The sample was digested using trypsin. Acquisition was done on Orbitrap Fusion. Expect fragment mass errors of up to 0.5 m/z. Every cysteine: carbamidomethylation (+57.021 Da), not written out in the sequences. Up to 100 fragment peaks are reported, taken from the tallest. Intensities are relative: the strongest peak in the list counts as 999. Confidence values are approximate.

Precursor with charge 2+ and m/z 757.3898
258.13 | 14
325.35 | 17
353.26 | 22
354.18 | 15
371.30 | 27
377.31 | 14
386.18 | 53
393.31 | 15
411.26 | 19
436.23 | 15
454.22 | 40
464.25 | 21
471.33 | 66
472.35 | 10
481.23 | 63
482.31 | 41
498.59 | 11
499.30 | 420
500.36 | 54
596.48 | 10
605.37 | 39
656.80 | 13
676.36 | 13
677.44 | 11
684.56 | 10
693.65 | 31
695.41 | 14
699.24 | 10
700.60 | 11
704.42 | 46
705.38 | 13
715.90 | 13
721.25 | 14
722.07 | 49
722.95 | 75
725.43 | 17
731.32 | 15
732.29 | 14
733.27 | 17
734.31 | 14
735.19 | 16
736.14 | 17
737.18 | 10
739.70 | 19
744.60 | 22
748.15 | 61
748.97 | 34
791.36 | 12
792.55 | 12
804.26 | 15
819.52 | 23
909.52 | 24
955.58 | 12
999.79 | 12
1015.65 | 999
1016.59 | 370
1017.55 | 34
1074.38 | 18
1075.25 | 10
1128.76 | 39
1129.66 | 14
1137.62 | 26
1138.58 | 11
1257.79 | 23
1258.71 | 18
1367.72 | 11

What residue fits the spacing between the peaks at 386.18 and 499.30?
Between the peaks lies a gap of 113.12, matching leucine or isoleucine (L/I), for which the residue mass is 113.08.

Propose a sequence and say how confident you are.
GAQEIPVDVDITEK
Confidence: 0.99

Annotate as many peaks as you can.
y9 (1015.65), b5 (499.30), y9 iso1 (1016.59), a5 (471.33), b5-H2O (481.23), b5 iso1 (500.36), b4 (386.18), y6 (704.42), y10 (1128.76), y5 (605.37), y12++ (693.65), b11 (1137.62), b9 (909.52), y11 (1257.79), y7 (819.52), y11 iso1 (1258.71), y10 iso1 (1129.66), y6 iso1 (705.38), b11 iso1 (1138.58)

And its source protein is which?
DUF1980 domain-containing protein (B2M23_01015, A0AAC9W1T7), residues 44 to 57 (not unique: other genes encoding it, 1).

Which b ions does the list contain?
b4, b5, b9 and b11.

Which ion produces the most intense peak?
You are looking at y9 at m/z 1015.65, which corresponds to the last 9 residues (PVDVDITEK), charge 1+.